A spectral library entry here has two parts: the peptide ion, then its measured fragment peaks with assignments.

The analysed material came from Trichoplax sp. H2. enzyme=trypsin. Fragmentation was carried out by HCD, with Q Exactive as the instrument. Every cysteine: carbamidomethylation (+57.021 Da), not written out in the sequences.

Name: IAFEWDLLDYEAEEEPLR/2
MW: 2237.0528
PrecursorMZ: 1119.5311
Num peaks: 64
157.133 8 a2
159.090 24 Imm-W
169.133 6
175.118 36 y1
185.128 30 b2
199.179 7
201.123 6 internal-DL-CO
219.111 12 internal-AF
229.117 7 internal-DL
249.121 19 internal-FE-CO
274.101 5
277.116 36 internal-FE
287.174 14
288.201 5 y2
302.111 7 internal-WD
332.194 28 b3
348.152 8 internal-AFE
385.253 66 y3
415.193 5 internal-WDL
431.154 7 internal-EWD
433.241 12 a4
461.235 24 b4
463.193 16 internal-FEW
514.293 30 y4
534.233 5 internal-AFEW
567.245 5
578.222 22 internal-FEWD
619.319 14 a5
643.334 17 y5
647.317 7 b5
649.253 5
682.269 6
699.862 19
708.867 14
744.390 39
762.342 25 b6
772.371 16 y6
788.908 15
804.398 5
843.415 33 y7
875.422 8 b7
941.404 8
954.441 5 y8-H2O
969.486 6
972.457 28 y8
988.517 5 b8
1030.820 6
1031.156 19
1031.487 8
1067.516 25
1110.546 7
1111.049 20
1135.522 59 y9
1250.548 100 y10
1283.671 40
1296.707 18
1297.710 27
1363.629 70 y11
1476.713 34 y12
1478.687 5
1591.741 36 y13
1592.738 42 y13 M+1
1777.815 14 y14
1779.852 5
Estimated confidence: 99%